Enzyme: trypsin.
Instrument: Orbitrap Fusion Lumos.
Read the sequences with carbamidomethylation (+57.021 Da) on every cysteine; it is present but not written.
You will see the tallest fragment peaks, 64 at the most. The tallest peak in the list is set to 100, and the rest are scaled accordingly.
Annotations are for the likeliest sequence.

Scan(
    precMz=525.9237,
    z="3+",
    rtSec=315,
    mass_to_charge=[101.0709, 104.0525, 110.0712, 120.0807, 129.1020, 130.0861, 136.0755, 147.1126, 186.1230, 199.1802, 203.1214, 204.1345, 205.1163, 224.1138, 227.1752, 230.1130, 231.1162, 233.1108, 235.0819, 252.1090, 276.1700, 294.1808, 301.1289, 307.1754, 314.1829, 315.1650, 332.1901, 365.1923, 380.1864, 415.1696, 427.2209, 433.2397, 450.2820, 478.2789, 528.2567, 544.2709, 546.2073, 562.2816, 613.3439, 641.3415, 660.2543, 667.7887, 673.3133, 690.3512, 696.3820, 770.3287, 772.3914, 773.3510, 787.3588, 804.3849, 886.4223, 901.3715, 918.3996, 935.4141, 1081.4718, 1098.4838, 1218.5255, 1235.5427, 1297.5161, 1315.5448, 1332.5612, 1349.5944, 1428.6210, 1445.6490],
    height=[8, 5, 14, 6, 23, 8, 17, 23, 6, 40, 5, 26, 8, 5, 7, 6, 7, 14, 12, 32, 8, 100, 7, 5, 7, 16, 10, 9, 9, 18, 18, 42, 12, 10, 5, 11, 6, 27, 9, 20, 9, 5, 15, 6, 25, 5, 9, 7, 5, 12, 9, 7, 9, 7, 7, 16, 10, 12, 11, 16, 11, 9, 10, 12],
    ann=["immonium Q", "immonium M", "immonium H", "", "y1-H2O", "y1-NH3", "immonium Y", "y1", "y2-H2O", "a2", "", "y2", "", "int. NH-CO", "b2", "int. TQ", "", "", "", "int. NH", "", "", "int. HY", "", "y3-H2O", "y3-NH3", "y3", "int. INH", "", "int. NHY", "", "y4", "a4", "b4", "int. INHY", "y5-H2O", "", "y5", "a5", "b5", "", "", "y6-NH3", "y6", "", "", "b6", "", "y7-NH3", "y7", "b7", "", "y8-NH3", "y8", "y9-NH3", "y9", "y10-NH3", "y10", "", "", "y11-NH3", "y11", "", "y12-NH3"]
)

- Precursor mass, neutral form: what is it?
  1574.749 Da [(m/z − 1.00728) × 3].

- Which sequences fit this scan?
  {"LINHYMNQETQGK": "very high"}